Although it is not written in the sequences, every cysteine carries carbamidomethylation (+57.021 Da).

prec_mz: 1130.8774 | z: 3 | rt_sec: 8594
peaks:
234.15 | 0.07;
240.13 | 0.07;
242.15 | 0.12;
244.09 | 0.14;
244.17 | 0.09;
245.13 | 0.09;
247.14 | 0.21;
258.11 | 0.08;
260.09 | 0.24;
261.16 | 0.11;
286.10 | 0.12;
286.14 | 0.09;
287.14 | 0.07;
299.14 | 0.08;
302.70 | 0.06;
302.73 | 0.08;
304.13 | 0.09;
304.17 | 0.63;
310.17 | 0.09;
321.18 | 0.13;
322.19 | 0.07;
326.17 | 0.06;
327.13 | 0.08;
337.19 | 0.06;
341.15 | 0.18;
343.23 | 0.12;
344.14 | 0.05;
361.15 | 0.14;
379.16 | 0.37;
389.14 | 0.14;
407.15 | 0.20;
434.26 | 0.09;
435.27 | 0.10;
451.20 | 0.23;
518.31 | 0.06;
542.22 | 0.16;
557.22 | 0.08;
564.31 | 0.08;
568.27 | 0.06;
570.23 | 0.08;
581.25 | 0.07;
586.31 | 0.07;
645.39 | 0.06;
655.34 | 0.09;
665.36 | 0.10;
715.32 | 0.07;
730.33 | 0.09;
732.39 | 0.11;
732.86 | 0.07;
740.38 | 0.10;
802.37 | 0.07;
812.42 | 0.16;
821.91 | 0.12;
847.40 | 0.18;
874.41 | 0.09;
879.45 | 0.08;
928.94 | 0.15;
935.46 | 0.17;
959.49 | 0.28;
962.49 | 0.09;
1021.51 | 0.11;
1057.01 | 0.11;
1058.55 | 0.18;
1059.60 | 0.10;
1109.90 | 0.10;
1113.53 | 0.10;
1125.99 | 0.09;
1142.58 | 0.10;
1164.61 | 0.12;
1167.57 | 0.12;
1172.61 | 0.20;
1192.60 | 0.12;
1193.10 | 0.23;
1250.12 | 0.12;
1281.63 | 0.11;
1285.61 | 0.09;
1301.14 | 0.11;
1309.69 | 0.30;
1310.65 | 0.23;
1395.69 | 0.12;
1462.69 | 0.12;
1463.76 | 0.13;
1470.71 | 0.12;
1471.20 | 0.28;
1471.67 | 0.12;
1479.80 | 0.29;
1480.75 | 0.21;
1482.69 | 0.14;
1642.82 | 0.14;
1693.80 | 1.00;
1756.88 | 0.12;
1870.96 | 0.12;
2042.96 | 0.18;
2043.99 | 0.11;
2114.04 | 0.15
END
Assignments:
- 322.19: y2
- 435.27: y3
- 564.31: y4
- 665.36: y5
- 812.42: y6
- 959.49: y7
- 1058.55: y8
- 1172.61: y9
- 1309.69: y10
- 655.34: y10²⁺
- 740.38: y12²⁺
- 1642.82: y13
- 821.91: y13²⁺
- 1756.88: y14
- 1021.51: y17²⁺
- 1192.60: y21²⁺
- 1250.12: y22²⁺
- 1470.71: y26²⁺
- 247.14: b2
- 304.17: b3
- 451.20: b4
- 1285.61: b13-CH4SO
- 242.15: internal LAG
- 244.09: internal AGD
- 286.14: internal GDL
- 304.13: internal VGM[Oxidation]
- 341.15: internal PNE
- 557.22: internal PNETD
- 1193.10: y21²⁺ M+1
Leading candidate: FVGM[Oxidation]PNETDGTLAGDLNYGLHNVFFTELFR (confidence 99%)
Elemental formula: C154H224N38O47S; Theoretical neutral mass: 3389.6027 Da; Bond coverage: 18 of 29; From protein: Probable NADH dehydrogenase [ubiquinone] iron-sulfur protein 8, mitochondrial (ndus-8, Q22619); Organism: Caenorhabditis elegans; Precursor neutral mass: 3389.610 Da

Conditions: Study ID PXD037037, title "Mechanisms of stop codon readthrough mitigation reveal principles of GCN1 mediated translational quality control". The study's record names Caenorhabditis elegans and Homo sapiens. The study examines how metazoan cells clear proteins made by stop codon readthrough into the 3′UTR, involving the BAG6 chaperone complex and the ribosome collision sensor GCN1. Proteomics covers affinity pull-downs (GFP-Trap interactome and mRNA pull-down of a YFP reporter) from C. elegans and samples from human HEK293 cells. Protease: trypsin. MS/MS on Q Exactive HF, fragmentation by HCD.